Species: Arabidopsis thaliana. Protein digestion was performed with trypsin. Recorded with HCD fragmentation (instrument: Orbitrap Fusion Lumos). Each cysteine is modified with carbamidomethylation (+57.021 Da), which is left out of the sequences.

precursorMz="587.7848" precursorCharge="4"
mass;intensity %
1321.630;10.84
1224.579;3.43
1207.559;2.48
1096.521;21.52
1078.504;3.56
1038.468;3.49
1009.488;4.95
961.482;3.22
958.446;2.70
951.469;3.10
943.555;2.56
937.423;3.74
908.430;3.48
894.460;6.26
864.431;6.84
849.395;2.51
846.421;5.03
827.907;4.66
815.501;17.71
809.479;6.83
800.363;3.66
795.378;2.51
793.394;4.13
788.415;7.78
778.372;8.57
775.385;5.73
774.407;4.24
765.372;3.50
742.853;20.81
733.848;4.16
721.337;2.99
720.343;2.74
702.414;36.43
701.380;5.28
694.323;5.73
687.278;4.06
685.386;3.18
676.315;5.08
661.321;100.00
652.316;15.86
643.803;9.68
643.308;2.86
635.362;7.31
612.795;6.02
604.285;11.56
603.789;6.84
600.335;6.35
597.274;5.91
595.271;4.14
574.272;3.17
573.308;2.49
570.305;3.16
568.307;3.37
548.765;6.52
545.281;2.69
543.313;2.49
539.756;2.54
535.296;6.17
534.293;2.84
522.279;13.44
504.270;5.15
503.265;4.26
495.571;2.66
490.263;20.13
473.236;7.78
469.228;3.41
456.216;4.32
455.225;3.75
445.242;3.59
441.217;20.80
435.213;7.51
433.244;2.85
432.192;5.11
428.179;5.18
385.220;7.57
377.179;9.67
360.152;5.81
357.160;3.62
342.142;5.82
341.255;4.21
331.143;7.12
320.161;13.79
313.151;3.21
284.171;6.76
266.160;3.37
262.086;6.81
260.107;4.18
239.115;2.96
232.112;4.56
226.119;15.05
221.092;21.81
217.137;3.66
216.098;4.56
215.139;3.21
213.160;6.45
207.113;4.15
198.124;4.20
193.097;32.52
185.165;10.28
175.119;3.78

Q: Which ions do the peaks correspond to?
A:
284.171: y2
385.220: y3
522.279: y4
635.362: y5
894.460: y7
1009.488: y8
1096.521: y9
548.765: y9^2+
1224.579: y10
612.795: y10^2+
1321.630: y11
661.321: y11^2+
441.217: y11^3+
742.853: y12^2+
495.571: y12^3+
778.372: y13^2+
827.907: y14^2+
958.446: y16^2+
221.092: b2
320.161: b3
433.244: b4
534.293: b5
694.323: b6
793.394: b7
864.431: b8
266.160: y2-H2O
504.270: y4-H2O
1078.504: y9-H2O
539.756: y9-H2O^2+
1207.559: y10-NH3
603.789: y10-H2O^2+
604.285: y10-NH3^2+
652.316: y11-H2O^2+
733.848: y12-H2O^2+
676.315: b6-H2O
775.385: b7-H2O
846.421: b8-H2O
193.097: a2
185.165: internal VL-CO
198.124: internal PQ-CO
213.160: internal VL
215.139: internal LT
216.098: internal QS
226.119: internal PQ
232.112: internal CV-CO
239.115: internal HT
260.107: internal CV
262.086: internal TC
313.151: internal PQS
331.143: internal CVA
428.179: internal PQSD
432.192: internal TCVA
687.278: internal PQSDCV

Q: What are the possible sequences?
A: GYVLTCVAYPQSDCVIHTHK
Probability correct: 0.99
Likely also present: SGSQLLVLSDR, 2+, precursor 587.83. Ions: y1 175.119, b4 360.152, y3 377.179, b5 473.236, y4 490.263, b7 685.386, y6 702.414, y7 815.501, y8 943.555